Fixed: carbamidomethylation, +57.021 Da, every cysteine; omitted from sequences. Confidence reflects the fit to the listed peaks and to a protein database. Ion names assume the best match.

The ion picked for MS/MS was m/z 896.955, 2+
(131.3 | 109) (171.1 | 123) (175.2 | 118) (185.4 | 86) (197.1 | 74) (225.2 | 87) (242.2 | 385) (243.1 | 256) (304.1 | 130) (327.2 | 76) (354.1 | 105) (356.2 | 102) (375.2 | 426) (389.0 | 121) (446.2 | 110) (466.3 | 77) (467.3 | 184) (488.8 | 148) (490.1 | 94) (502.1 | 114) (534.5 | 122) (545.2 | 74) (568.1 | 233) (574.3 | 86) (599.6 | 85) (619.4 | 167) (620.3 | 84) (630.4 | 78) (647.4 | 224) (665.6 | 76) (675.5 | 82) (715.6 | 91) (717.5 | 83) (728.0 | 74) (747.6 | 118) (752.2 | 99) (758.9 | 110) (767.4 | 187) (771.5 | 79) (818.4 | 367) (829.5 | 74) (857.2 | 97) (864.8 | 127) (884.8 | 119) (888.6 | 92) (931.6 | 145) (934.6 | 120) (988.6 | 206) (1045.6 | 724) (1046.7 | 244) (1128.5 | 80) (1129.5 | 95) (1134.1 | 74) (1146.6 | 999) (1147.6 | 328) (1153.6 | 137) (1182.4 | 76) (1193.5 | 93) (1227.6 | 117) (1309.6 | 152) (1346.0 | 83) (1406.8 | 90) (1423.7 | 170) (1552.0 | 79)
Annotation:
175.2 y1 +R
304.1 y2 +E
375.2 y3 +A
619.4 y5 +ML
747.6 y6 +Q
818.4 y7 +A
931.6 y8 +L
988.6 y9 +G
1045.6 y10 +G
1146.6 y11 +T
1309.6 y12 +Y
1423.7 y13 +N
242.2 b3 +GAI
647.4 b6 +QNY
1128.5 y11-H2O
1129.5 y11-NH3
1406.8 y13-NH3
767.4 y14-H2O^2+
467.3 b5-NH3
630.4 b6-NH3
620.3 y5 iso1
1147.6 y11 iso1
Possible identities:
* GAIQNYTGGLAQMLAER: 0.99
Molecular formula: C76H125N23O25S | Share of listed intensity explained: 55%

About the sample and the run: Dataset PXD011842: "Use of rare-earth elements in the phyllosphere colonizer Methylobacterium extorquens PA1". Biological source: Methylorubrum extorquens PA1. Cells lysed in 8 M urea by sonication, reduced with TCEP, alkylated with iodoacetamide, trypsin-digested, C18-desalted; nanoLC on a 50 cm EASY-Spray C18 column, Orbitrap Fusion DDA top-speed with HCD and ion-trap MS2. Conditions of this sample: strain: PA1; material: bacterial cells; setting: in planta (Arabidopsis thaliana phyllosphere). Digested with trypsin. Note that the data were acquired on Orbitrap Fusion with HCD fragmentation. Low-resolution MS/MS; allow 0.5 m/z on fragment masses.